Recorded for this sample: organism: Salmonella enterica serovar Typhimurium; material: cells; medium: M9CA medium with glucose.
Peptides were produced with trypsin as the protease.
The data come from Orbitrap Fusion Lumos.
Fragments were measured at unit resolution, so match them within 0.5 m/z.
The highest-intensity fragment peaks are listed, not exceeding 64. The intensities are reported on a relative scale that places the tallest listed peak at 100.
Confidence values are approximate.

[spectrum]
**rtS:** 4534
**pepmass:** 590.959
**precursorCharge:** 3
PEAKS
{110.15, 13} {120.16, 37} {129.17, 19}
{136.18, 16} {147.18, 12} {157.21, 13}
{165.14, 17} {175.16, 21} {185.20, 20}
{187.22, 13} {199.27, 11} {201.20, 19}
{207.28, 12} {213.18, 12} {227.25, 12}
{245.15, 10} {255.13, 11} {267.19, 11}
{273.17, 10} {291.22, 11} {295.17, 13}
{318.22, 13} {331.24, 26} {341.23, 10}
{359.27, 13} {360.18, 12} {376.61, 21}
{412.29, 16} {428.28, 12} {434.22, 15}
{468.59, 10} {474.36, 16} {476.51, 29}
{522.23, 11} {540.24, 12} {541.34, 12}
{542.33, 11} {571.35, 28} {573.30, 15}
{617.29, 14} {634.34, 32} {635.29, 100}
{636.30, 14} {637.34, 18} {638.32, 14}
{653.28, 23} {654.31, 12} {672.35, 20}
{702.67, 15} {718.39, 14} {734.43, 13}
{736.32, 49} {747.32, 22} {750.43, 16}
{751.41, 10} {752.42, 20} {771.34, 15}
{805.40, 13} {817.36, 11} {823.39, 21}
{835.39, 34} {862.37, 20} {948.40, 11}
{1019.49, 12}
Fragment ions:
147.18  y1+
635.29  y5+
736.32  y6+
835.39  y7+
948.40  y8+
1019.49  y9+
295.17  b2+
540.24  b5+
653.28  b6+
752.42  b7+
823.39  b8+
412.29  b8++
817.36  y7-H2O+
522.23  b5-H2O+
805.40  b8-H2O+
267.19  a2+
617.29  b12++ or y5-H2O+
120.16  immonium F
636.30  y5+ 13C
654.31  b6+ 13C
Match: M(+15.99)FTGSIVALVTPM(+15.99)DEK
Assignment confidence: leaning
Close rivals: M(+15.99)FTGSIVAIVTPM(+15.99)DEK [doubtful]
Observed mass: 1769.855 Da